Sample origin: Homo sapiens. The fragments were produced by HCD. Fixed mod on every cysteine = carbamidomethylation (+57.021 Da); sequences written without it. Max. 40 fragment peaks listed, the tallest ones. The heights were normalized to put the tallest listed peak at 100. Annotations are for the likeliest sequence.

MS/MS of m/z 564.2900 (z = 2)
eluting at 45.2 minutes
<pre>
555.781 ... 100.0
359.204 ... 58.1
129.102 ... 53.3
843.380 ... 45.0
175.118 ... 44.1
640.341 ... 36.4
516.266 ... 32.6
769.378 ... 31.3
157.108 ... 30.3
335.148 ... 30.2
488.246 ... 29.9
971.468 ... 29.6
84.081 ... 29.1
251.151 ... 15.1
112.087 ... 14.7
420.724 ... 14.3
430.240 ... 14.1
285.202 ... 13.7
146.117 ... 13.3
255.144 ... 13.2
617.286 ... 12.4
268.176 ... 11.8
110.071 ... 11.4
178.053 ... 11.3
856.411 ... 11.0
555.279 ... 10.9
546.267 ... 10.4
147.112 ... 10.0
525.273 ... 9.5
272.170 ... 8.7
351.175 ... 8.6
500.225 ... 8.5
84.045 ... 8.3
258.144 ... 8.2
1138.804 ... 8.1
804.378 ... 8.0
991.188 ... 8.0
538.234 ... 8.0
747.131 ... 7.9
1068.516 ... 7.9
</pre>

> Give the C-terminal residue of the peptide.
R = arginine.

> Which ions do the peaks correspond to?
mz,ion
175.118,y1+
272.170,y2+
359.204,y3+
488.246,y4+
617.286,y5+
843.380,y7+
971.468,y8+
285.202,b2+
640.341,b5+
769.378,b6+
856.411,b7+
157.108,y1-H2O+
255.144,y2-NH3+
268.176,b2-NH3+
555.781,parent-NH3++
84.045,imm E-H2O
84.081,imm K-NH3
112.087,imm R-NH3

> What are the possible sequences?
RKPEEESPR
Match probability: 99%
Could also be: nothing close

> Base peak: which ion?
What appears at m/z 555.781 is parent-NH3++, namely the whole peptide after loss of ammonia.

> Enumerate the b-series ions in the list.
b2, b5, b6 and b7.

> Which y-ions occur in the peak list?
y1, y2, y3, y4, y5, y7 and y8.

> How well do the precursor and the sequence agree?
m/z calculated: 564.2938. Resulting error: -6.8 ppm.